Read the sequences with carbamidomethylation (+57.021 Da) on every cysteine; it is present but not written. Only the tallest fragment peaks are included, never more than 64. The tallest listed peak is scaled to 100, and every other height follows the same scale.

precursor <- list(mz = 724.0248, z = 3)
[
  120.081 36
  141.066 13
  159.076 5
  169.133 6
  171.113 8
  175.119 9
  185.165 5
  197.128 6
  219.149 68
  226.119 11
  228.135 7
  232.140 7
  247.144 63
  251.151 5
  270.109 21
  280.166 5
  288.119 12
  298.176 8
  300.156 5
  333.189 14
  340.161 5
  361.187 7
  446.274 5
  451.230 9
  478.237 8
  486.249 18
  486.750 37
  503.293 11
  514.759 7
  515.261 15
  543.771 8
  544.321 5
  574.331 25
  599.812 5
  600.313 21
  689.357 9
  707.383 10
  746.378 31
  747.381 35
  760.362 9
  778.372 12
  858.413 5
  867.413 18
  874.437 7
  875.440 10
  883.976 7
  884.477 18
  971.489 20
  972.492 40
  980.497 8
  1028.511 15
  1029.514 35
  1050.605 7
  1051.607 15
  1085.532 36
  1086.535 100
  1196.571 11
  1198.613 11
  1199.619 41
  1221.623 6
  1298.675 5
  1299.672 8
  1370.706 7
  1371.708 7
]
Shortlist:
1. HIAEPETPVSELCYQAAVR	90%
PTMs: only the fixed ones
Chemical formula: C94H148N26O31S
Calculated mass: 2169.0525 Da
Precursor error: +0.1 ppm
Backbone bonds with an ion: 10 of 18
Peak assignments:
mz,ion
175.12,y1
226.12,b4++
251.15,b2
451.23,b4
544.32,y5
707.38,y6
747.38,y13++
760.36,b7-H2O
778.37,b7
867.41,y7
980.50,y8
1085.53,p++
1196.57,y10

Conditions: Peptides were produced with trypsin as the protease. Mass spectrometer Orbitrap Exploris 480, fragmentation HCD.